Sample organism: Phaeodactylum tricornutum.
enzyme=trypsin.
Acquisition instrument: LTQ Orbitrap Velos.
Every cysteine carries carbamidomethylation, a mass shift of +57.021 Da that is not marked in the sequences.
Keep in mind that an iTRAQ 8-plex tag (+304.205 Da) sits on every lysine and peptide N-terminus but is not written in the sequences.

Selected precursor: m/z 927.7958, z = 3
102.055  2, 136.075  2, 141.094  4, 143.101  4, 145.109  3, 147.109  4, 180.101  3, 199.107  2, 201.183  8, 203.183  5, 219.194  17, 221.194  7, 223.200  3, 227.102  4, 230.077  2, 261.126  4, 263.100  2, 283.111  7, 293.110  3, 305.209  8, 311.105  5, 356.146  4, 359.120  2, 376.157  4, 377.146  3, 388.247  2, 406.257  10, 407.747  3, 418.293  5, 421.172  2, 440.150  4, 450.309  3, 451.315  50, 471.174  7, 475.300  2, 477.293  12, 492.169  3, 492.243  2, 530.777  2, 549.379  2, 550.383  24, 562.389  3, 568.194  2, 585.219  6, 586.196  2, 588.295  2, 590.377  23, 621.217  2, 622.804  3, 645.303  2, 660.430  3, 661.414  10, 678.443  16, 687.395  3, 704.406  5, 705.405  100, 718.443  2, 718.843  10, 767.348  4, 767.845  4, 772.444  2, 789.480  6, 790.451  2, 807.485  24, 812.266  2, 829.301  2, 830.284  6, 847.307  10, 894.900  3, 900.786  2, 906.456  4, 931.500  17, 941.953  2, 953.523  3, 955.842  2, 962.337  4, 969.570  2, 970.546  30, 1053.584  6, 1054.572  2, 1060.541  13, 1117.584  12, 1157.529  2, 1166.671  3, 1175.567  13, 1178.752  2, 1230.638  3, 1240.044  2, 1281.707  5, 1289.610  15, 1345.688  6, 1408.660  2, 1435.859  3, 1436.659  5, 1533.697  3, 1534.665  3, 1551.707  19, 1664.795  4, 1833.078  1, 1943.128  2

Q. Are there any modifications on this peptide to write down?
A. Yes, as follows: deamidation on N8 and oxidation on M13.

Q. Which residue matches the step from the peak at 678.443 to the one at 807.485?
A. Observed difference: 129.042. Matching residue: glutamate (E). Residue mass: 129.043.

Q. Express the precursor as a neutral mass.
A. 2780.366 Da, calculated as (m/z − 1.00728) × 3.

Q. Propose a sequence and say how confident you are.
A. TALDPEEN(deam)NFDLM(ox)YEQVK
Confidence: secure, 98%

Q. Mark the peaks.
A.
| m/z | ion |
|---|---|
| 705.405 | b4+ |
| 451.315 | y1+ |
| 970.546 | y5+ |
| 807.485 | y4+ |
| 550.383 | y2+ |
| 590.377 | b3+ |
| 1551.707 | b11+ |
| 931.500 | b6+ |
| 678.443 | y3+ |
| 1289.610 | b9+ |
| 1175.567 | b8+ |
| 1060.541 | b7+ |
| 477.293 | b2+ |
| 1117.584 | y6+ |
| 406.257 | b1+ |
| 661.414 | y3-NH3+ |
| 305.209 | tag ion |
| 283.111 | int(M(ox)Y-CO) |
| 1345.688 | y8+ |
| 1053.584 | y6-CH4SO+ |
| 789.480 | y4-H2O+ |
| 311.105 | int(M(ox)Y) |
| 227.102 | int(PE) |
| 906.456 | prec-CH4SO+++ |
| 261.126 | int(LM(ox)) |
| 356.146 | int(PEE) |
| 1664.795 | b12+ |
| 1534.665 | b11-NH3+ |
| 377.146 | int(N(deam)NF) |
| 492.169 | int(N(deam)NFD) |
| 660.430 | y3-H2O+ |
| 1166.671 | y7-CH4SO+ |
| 293.110 | int(YE) |
| 562.389 | a3+ |
| 687.395 | b4-H2O+ |
| 953.523 | y5-NH3+ |
| 1533.697 | b11-H2O+ |
| 421.172 | int(YEQ) |
| 230.077 | int(N(deam)N) |
| 102.055 | imm(E) |
| 263.100 | int(FD) |
| 199.107 | int(PE-CO) |
| 790.451 | y4-NH3+ |
| 136.075 | imm(Y) |
| 359.120 | int(EN(deam)N) |

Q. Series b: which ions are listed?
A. b1, b2, b3, b4, b6, b7, b8, b9, b11 and b12.